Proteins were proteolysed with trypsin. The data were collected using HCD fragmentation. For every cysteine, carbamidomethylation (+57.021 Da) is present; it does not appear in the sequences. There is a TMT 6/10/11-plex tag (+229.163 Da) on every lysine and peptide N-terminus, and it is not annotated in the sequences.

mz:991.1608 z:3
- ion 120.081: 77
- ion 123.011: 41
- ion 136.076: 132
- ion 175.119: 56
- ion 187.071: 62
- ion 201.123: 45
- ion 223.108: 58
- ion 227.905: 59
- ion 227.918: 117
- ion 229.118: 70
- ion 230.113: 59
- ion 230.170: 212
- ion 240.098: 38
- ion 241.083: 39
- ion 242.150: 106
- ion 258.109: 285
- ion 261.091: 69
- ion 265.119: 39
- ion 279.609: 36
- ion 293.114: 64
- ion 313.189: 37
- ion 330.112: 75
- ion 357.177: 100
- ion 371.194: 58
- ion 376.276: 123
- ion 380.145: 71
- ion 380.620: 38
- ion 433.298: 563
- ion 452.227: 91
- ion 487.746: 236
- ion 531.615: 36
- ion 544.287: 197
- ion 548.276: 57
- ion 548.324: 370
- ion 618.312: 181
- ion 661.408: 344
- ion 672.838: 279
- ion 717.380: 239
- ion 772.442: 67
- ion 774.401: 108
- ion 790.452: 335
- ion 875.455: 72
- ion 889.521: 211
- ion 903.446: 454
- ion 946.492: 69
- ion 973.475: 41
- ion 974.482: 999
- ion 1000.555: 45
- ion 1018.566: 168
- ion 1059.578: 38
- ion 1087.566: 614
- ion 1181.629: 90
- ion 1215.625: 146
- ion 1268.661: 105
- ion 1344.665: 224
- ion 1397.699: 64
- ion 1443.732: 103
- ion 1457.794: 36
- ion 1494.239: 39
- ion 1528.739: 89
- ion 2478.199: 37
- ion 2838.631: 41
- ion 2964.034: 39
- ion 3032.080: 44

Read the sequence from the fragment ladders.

The neutral mass calculated from the precursor m/z 991.1608 and charge 3+ is 2970.461 Da.

y series (read from the C-terminus; start 19.018, water plus a proton):
y1 376.276: +357.258 = K(+229.16)
y2 433.298: +57.022 = G
y3 548.324: +115.026 = D
y4 661.408: +113.084 = L/I
y5 790.452: +129.044 = E
y6 889.521: +99.069 = V
y7 1018.566: +129.045 = E
y8 1181.629: +163.063 = Y
y9 1268.661: +87.032 = S
y10 1397.699: +129.038 = E
y11 1528.739: +131.040 = M
MH+ - last y ion: 1442.73 = residues not identified by this step

b ions in order from the N-terminus, measured from a proton (1.007):
b(n) 618.312: +617.305 = residues not identified by this step
b(n) 717.380: +99.068 = V
b(n) 774.401: +57.021 = G
b(n) 903.446: +129.045 = E
b(n) 974.482: +71.036 = A
b(n) 1087.566: +113.084 = L/I
b(n) 1215.625: +128.059 = Q
b(n) 1344.665: +129.040 = E
b(n) 1443.732: +99.067 = V

Sequence with mass gaps: [617.305]VGEALQEVMESYEVELDGK. L = Leu or Ile.

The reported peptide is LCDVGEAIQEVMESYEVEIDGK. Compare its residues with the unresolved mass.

(+229.16)-LC(+57.02)D accounts for the 617.305 gap (calc. 617.305).
Calculated mass 2970.461 Da; observed 2970.461 Da.

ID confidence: firm
Marked peaks: [(376.276, "y1"), (433.298, "y2"), (548.324, "y3"), (661.408, "y4"), (790.452, "y5"), (889.521, "y6"), (1018.566, "y7"), (1181.629, "y8"), (1268.661, "y9"), (1397.699, "y10"), (1528.739, "y11"), (618.312, "b3"), (717.380, "b4"), (774.401, "b5"), (903.446, "b6"), (974.482, "b7"), (1087.566, "b8"), (1215.625, "b9"), (1344.665, "b10"), (1443.732, "b11"), (772.442, "y5-H2O"), (1000.555, "y7-H2O"), (875.455, "a6"), (946.492, "a7"), (1059.578, "a8"), (187.071, "internal GE"), (201.123, "internal EV-CO"), (229.118, "internal EV"), (230.113, "internal QE-CO"), (240.098, "internal QE-H2O"), (242.150, "internal IQ"), (258.109, "internal QE"), (261.091, "internal ME"), (265.119, "internal YE-CO"), (293.114, "internal YE"), (313.189, "internal AIQ"), (357.177, "internal QEV"), (371.194, "internal IQE"), (380.145, "internal ESY"), (136.076, "immonium Y"), (230.170, "tag ion")]